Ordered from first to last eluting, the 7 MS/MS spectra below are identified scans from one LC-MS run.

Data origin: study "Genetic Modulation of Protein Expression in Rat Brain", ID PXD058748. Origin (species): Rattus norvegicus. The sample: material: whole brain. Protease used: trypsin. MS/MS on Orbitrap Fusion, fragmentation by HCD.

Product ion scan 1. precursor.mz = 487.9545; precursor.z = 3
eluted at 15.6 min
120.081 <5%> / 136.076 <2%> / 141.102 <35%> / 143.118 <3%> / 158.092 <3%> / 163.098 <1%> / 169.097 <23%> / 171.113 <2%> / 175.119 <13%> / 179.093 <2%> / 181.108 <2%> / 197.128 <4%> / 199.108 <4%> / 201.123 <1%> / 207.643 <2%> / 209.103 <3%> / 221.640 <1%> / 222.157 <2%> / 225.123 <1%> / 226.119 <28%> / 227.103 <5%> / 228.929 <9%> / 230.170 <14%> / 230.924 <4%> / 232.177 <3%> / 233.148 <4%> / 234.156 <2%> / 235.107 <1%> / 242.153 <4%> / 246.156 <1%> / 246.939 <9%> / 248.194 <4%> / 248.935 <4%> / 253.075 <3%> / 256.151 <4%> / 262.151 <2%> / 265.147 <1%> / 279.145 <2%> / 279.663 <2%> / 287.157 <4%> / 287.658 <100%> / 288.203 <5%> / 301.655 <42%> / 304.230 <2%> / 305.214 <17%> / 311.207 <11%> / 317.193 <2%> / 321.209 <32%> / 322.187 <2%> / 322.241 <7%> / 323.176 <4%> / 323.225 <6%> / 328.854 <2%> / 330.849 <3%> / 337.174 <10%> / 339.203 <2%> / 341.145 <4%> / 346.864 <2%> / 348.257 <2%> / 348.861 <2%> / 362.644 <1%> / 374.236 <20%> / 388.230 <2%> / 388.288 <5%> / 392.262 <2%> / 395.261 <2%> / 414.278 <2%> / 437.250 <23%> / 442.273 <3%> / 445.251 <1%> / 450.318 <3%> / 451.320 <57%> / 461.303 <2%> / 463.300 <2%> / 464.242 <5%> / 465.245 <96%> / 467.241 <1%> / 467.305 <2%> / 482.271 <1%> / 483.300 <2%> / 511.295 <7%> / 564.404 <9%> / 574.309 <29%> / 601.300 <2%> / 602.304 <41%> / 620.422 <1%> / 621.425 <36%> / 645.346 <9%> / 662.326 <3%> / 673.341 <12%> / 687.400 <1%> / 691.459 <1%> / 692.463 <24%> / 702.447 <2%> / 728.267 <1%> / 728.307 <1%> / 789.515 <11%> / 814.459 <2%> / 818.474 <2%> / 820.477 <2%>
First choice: (tmtpro)-C(cam)HAPAGLK(tmtpro)
Confidence: 99%
Matched peaks: 451.32 (y1+), 564.40 (y2+), 621.43 (y3+), 692.46 (y4+), 789.52 (y5+), 395.26 (y5++), 465.25 (b1+), 602.30 (b2+), 301.66 (b2++), 673.34 (b3+), 337.17 (b3++), 437.25 (a1+), 574.31 (a2+), 645.35 (a3+), 141.10 (internal AP-CO), 143.12 (internal GL-CO), 169.10 (internal AP), 171.11 (internal GL), 181.11 (internal HA-CO), 209.10 (internal HA), 226.12 (internal PAG), 339.20 (internal PAGL), 305.21 (cleaved tag)

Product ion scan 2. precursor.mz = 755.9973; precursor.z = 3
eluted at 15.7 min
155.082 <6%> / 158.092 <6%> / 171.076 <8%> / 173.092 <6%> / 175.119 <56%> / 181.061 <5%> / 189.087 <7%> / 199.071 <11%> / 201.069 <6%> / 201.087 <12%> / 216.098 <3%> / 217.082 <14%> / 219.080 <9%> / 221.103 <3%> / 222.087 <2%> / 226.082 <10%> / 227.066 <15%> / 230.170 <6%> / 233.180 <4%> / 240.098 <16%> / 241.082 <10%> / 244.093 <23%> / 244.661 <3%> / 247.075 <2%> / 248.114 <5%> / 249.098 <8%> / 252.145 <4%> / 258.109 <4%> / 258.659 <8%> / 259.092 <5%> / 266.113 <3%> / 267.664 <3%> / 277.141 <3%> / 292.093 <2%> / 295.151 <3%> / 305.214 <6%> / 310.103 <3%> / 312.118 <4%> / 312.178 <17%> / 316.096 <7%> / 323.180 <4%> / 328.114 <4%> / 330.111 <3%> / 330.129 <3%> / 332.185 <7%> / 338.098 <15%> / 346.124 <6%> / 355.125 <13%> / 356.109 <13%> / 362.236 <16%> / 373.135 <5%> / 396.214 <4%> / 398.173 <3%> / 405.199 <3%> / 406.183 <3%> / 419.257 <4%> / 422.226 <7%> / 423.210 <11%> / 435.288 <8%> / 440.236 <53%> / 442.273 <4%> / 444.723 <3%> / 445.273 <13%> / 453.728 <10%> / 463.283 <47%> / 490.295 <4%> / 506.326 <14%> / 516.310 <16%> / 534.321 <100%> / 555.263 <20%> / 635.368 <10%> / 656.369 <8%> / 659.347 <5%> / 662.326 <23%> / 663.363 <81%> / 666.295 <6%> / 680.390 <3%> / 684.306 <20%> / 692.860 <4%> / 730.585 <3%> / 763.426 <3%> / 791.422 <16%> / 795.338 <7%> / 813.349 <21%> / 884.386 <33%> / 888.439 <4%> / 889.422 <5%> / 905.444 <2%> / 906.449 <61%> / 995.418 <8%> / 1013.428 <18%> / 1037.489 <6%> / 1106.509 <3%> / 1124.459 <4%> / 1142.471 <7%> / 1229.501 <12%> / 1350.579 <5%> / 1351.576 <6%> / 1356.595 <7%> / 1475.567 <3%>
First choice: (tmtpro)-GTAEQDMSEEAEEDQHR
Confidence: 99%
Matched peaks: 175.12 (y1+), 312.18 (y2+), 440.24 (y3+), 555.26 (y4+), 684.31 (y5+), 813.35 (y6+), 884.39 (y7+), 1013.43 (y8+), 1142.47 (y9+), 1229.50 (y10+), 1475.57 (y12+), 362.24 (b1+), 463.28 (b2+), 534.32 (b3+), 663.36 (b4+), 791.42 (b5+), 906.45 (b6+), 1037.49 (b7+), 158.09 (y1-NH3+), 295.15 (y2-NH3+), 422.23 (y3-H2O+), 423.21 (y3-NH3+), 666.30 (y5-H2O+), 795.34 (y6-H2O+), 398.17 (y6-H2O++), 995.42 (y8-H2O+), 1124.46 (y9-H2O+), 445.27 (b2-H2O+), 516.31 (b3-H2O+), 888.44 (b6-H2O+), 889.42 (b6-NH3+), 1106.51 (b8-H2O+), 435.29 (a2+), 506.33 (a3+), 635.37 (a4+), 763.43 (a5+), 155.08 (internal TA-H2O), 173.09 (internal TA), 189.09 (internal SE-CO), 199.07 (internal SE-H2O), 201.07 (internal MS-H2O), 201.09 (internal AE), 216.10 (internal QD-CO), 217.08 (internal SE), 219.08 (internal MS), 240.10 (internal EQ-H2O), 241.08 (internal EE-H2O), 244.09 (internal QD), 247.08 (internal DM), 258.11 (internal EQ), 259.09 (internal EE), 312.12 (internal EEA-H2O), 328.11 (internal SEE-H2O), 330.13 (internal EEA), 346.12 (internal SEE), 355.13 (internal EQD-H2O), 373.14 (internal EQD), 305.21 (cleaved tag)

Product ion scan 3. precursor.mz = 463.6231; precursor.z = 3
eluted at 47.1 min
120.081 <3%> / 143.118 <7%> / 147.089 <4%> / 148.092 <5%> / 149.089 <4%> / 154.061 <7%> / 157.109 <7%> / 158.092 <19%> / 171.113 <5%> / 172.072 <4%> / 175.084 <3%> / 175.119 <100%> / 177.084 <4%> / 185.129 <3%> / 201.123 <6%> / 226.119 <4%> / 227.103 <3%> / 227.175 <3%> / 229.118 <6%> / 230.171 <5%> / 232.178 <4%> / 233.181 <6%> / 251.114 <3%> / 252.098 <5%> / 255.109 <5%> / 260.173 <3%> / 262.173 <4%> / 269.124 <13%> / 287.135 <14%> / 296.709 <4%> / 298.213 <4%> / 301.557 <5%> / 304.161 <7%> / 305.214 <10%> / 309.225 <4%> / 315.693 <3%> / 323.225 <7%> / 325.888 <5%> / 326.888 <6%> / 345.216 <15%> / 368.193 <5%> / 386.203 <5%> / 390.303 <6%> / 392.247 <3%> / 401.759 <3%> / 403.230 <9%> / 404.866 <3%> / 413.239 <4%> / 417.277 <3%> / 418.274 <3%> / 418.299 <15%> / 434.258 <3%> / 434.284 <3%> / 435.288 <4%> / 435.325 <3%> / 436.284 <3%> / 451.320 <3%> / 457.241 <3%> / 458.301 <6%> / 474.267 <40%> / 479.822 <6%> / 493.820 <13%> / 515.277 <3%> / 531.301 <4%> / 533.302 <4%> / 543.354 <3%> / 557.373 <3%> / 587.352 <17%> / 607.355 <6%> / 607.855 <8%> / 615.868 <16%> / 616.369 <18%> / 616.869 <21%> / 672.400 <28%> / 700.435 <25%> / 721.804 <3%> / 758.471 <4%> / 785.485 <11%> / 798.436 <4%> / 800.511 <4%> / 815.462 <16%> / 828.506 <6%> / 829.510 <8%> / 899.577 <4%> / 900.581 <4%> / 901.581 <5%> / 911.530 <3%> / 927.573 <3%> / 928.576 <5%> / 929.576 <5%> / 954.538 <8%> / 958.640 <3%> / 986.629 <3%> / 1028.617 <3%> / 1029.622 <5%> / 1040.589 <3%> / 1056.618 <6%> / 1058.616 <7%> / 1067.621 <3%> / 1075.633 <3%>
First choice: (tmtpro)-IRDLIAVER
Confidence: 99%
Matched peaks: 175.12 (y1+), 304.16 (y2+), 403.23 (y3+), 474.27 (y4+), 587.35 (y5+), 700.44 (y6+), 815.46 (y7+), 418.30 (b1+), 345.22 (b3++), 401.76 (b4++), 458.30 (b5++), 986.63 (b6+), 493.82 (b6++), 543.35 (b7++), 157.11 (y1-H2O+), 158.09 (y1-NH3+), 287.14 (y2-NH3+), 386.20 (y3-NH3+), 457.24 (y4-NH3+), 798.44 (y7-NH3+), 954.54 (y8-NH3+), 557.37 (b2-NH3+), 672.40 (b3-NH3+), 785.49 (b4-NH3+), 390.30 (a1+), 958.64 (a6+), 143.12 (internal AV-CO), 171.11 (internal AV), 185.13 (internal IA), 201.12 (internal DL-CO), 227.18 (internal LI), 229.12 (internal DL), 298.21 (internal LIA), 413.24 (internal DLIA), 305.21 (cleaved tag)

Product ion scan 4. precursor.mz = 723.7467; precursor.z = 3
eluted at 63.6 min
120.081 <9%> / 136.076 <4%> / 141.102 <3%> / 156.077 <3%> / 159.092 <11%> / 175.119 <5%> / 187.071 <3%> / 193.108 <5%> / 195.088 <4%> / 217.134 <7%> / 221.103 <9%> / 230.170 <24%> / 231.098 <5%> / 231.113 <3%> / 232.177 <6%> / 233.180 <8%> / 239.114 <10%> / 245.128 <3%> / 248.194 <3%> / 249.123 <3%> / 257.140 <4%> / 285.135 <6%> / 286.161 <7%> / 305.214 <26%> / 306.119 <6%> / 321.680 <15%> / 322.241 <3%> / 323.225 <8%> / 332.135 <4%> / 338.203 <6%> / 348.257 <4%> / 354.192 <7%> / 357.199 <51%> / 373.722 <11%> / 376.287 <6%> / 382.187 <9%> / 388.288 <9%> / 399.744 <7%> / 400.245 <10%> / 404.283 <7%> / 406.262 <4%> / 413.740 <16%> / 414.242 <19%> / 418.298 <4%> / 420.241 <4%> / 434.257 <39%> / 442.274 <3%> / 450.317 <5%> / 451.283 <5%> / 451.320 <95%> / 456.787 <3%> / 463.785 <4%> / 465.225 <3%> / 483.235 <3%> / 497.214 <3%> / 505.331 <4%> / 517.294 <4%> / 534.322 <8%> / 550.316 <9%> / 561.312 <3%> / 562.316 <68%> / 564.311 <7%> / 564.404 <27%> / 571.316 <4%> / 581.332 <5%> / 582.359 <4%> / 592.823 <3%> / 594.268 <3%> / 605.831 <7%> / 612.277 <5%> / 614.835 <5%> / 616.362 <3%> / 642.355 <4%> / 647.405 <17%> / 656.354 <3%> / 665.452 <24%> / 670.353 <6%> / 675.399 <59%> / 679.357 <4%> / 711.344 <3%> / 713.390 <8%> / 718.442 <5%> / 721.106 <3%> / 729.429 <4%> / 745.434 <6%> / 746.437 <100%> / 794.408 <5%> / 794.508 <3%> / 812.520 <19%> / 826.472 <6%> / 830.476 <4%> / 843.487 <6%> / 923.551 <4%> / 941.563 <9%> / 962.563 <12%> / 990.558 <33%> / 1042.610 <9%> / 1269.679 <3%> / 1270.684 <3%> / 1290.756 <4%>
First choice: (tmtpro)-EQIAPFHTEFTIK(tmtpro)
Confidence: 99%
Matched peaks: 451.32 (y1+), 564.40 (y2+), 665.45 (y3+), 812.52 (y4+), 941.56 (y5+), 1042.61 (y6+), 434.26 (b1+), 562.32 (b2+), 675.40 (b3+), 746.44 (b4+), 843.49 (b5+), 990.56 (b6+), 564.31 (b7++), 614.84 (b8++), 679.36 (b9++), 794.51 (y4-H2O+), 923.55 (y5-H2O+), 581.33 (y7-H2O++), 605.83 (b8-H2O++), 670.35 (b9-H2O++), 794.41 (b11-H2O++), 406.26 (a1+), 534.32 (a2+), 647.41 (a3+), 718.44 (a4+), 962.56 (a6+), 217.13 (internal PF-CO), 221.10 (internal HT-H2O), 231.10 (internal TE), 231.11 (internal FT-H2O), 239.11 (internal HT), 245.13 (internal PF), 249.12 (internal FT), 257.14 (internal FH-CO), 285.14 (internal FH), 382.19 (internal PFH), 483.24 (internal PFHT), 612.28 (internal PFHTE), 120.08 (imm. F), 305.21 (cleaved tag)

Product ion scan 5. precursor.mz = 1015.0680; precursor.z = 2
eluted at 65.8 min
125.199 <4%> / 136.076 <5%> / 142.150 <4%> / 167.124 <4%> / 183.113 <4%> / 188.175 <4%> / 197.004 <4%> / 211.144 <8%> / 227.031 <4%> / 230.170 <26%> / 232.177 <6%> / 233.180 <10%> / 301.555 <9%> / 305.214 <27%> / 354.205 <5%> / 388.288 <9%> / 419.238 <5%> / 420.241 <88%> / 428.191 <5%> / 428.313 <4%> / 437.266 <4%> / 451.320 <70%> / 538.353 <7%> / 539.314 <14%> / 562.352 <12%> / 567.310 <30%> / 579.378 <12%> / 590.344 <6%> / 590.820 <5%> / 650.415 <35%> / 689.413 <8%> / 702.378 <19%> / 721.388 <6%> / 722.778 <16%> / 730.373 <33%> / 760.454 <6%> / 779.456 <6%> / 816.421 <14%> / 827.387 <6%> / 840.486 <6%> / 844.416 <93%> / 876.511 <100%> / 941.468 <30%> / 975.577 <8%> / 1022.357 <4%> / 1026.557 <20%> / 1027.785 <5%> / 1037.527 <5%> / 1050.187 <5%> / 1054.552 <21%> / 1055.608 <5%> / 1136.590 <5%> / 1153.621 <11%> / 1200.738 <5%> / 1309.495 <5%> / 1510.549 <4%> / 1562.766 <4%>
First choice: (tmtpro)-DFYNPLVPEAQK(tmtpro)
Confidence: 99%
Matched peaks: 451.32 (y1+), 579.38 (y2+), 650.42 (y3+), 779.46 (y4+), 876.51 (y5+), 975.58 (y6+), 420.24 (b1+), 567.31 (b2+), 730.37 (b3+), 844.42 (b4+), 941.47 (b5+), 1054.55 (b6+), 1153.62 (b7+), 562.35 (y2-NH3+), 827.39 (b4-NH3+), 1037.53 (b6-NH3+), 1136.59 (b7-NH3+), 539.31 (a2+), 702.38 (a3+), 816.42 (a4+), 1026.56 (a6+), 211.14 (internal PL), 136.08 (imm. Y), 305.21 (cleaved tag)

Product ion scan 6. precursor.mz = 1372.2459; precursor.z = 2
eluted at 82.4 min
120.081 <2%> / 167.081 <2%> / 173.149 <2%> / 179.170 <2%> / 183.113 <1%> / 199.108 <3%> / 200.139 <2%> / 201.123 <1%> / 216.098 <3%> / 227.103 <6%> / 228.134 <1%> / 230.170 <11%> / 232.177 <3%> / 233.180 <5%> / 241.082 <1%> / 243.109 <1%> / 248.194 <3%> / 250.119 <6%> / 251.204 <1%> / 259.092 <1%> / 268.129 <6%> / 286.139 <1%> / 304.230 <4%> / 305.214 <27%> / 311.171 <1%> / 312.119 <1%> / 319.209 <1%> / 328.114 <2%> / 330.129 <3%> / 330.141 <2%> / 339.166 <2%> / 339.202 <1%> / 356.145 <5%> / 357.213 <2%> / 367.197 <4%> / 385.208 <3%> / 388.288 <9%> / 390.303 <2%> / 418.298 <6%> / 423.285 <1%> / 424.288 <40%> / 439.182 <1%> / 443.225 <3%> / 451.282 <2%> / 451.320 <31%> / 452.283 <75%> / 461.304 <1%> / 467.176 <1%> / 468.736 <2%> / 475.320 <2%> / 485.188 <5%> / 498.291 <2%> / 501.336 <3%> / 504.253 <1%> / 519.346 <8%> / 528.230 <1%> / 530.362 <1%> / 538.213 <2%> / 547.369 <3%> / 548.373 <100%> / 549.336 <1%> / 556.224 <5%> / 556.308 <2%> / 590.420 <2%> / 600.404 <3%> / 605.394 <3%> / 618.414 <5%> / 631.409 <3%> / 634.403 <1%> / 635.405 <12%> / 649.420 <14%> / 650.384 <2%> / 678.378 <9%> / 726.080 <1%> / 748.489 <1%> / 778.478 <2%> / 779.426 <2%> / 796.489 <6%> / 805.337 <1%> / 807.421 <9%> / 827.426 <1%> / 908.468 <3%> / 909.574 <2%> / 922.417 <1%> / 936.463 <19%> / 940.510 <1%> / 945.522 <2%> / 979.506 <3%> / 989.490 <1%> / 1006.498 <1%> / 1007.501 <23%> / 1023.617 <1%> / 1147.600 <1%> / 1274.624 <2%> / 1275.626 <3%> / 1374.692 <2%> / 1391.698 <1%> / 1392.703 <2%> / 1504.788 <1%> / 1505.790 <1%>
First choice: (tmtpro)-FPEEEAPSTVLSQNLFTPK(tmtpro) with an M+1 precursor
Confidence: 90%
Matched peaks: 451.32 (y1+), 548.37 (y2+), 649.42 (y3+), 796.49 (y4+), 909.57 (y5+), 1023.62 (y6+), 452.28 (b1+), 549.34 (b2+), 678.38 (b3+), 807.42 (b4+), 936.46 (b5+), 1007.50 (b6+), 1391.70 (b10+), 1504.79 (b11+), 530.36 (y2-H2O+), 631.41 (y3-H2O+), 778.48 (y4-H2O+), 989.49 (b6-H2O+), 1274.62 (b9-H2O+), 424.29 (a1+), 650.38 (a3+), 779.43 (a4+), 908.47 (a5+), 979.51 (a6+), 183.11 (internal TV-H2O), 199.11 (internal TP), 200.14 (internal NL-CO), 201.12 (internal TV), 216.10 (internal SQ), 227.10 (internal PE), 228.13 (internal NL), 241.08 (internal EE-H2O), 243.11 (internal QN), 259.09 (internal EE), 268.13 (internal PST-H2O), 286.14 (internal PST), 312.12 (internal EEA-H2O), 330.13 (internal EEA), 330.14 (internal SQN), 356.15 (internal PEE), 385.21 (internal PSTV), 443.23 (internal LSQN), 485.19 (internal PEEE), 498.29 (internal PSTVL), 556.22 (internal PEEEA), 120.08 (imm. F), 305.21 (cleaved tag), 1275.63 (b9-H2O+ isotope), 1392.70 (b10+ isotope), 1505.79 (b11+ isotope)

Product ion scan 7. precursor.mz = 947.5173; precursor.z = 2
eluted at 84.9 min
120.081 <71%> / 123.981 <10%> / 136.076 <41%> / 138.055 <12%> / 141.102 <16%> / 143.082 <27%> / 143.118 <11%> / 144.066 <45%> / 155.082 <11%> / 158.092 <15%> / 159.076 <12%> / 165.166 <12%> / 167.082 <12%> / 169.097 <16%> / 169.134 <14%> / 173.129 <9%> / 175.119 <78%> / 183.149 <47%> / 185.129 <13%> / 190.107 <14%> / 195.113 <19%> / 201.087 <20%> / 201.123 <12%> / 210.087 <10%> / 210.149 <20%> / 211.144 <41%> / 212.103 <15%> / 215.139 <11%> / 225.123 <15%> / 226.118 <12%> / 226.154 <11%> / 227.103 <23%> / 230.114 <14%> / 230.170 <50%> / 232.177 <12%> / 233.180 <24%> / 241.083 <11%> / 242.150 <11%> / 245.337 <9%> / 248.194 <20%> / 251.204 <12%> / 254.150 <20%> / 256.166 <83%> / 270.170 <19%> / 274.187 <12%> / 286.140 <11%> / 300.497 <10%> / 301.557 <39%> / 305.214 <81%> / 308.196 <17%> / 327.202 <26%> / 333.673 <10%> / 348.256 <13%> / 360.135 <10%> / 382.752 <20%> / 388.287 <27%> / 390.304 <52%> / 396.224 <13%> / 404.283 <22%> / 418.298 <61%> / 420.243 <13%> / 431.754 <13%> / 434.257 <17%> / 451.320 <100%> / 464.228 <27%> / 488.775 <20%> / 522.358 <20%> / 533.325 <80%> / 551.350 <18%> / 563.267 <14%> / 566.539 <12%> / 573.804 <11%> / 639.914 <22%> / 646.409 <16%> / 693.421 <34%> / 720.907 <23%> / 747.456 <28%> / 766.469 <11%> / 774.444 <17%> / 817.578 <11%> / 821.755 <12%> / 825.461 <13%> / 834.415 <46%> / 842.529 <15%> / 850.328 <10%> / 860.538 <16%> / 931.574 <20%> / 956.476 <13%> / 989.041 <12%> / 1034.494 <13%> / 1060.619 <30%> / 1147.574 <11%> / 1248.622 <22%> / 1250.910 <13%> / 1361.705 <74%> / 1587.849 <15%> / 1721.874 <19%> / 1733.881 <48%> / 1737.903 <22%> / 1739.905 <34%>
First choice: (tmtpro)-LDLTLAELQEMASR
Confidence: 99%
Matched peaks: 175.12 (y1+), 464.23 (y4+), 834.42 (y7+), 1034.49 (y9+), 1147.57 (y10+), 1248.62 (y11+), 1361.71 (y12+), 418.30 (b1+), 533.33 (b2+), 646.41 (b3+), 747.46 (b4+), 860.54 (b5+), 931.57 (b6+), 1060.62 (b7+), 158.09 (y1-NH3+), 842.53 (b5-H2O+), 390.30 (a1+), 305.21 (cleaved tag)